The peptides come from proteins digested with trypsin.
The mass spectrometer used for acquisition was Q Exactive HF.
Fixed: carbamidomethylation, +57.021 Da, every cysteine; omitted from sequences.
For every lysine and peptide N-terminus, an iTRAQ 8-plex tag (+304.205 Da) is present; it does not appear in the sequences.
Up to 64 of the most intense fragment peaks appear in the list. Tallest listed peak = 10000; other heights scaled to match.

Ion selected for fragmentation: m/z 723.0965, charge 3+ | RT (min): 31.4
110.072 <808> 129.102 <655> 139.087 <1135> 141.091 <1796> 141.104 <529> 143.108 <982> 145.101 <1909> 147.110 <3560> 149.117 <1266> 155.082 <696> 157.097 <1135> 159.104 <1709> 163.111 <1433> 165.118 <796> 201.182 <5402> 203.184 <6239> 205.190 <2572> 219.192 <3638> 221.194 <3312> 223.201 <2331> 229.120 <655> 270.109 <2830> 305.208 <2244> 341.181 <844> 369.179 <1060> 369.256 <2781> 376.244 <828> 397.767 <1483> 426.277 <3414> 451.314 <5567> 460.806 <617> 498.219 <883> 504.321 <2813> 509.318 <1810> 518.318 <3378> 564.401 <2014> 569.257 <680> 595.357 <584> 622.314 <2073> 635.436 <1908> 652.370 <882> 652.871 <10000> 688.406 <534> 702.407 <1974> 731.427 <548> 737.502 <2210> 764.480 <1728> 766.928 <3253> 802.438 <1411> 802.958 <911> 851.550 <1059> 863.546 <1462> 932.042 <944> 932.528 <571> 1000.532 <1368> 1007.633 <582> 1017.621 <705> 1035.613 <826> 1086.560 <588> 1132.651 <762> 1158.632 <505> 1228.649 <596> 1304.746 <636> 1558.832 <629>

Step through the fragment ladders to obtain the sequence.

Precursor at m/z 723.0965 and 3+, hence neutral mass 2166.268 Da.

y ladder, starting at 19.018 for water plus a proton, read from the C-terminus:
y1 451.314: +432.296 = K(+304.21)
y2 564.401: +113.087 = L/I
y3 635.436: +71.035 = A
y4 764.480: +129.044 = E
y5 863.546: +99.066 = V
y7 1035.613: +172.067 = maybe A + T, or D + G; order not shown
y8 1132.651: +97.038 = P
From the final y ion to the whole peptide (MH+): 1034.62 = residues not identified by this step

Take a proton (1.007) as the start and read the b series from the N-terminus:
b1 737.502: +736.495 = K(+304.21) with the terminal +304.21
b? 851.550: +114.048 = a mass that would fit N, or G + G
b? 1304.746: +453.196 = residues not identified by this step

The complement of y 1132.651 lies 184.08 from b 851.550: maybe P + S; order not shown

These steps get as far as K<114.048><184.08>P<172.067>VEALK, leaving the gaps open. L is written for L/I.

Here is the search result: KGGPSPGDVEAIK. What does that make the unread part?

114.048: GG, 114.043 by calculation
184.08: PS, 184.085 by calculation
172.067: GD, 172.048 by calculation
The peptide's calculated mass is 2166.278 Da.

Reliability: 0.99
Fragment matches:
155.082,internal GP
270.109,internal PGD
305.208,whole tag
369.256,b1++
397.767,b2++
426.277,b3++
451.314,y1+
498.219,internal PGDVE
509.318,b5-H2O++
518.318,b5++
564.401,y2+
569.257,internal PGDVEA
595.357,b7++
635.436,y3+
652.871,b8++
702.407,b9++
737.502,b1+
764.480,y4+
766.928,b10++
802.438,b11++
851.550,b3+
863.546,y5+
1017.621,b5-H2O+
1035.613,y7+
1132.651,y8+
1304.746,b8+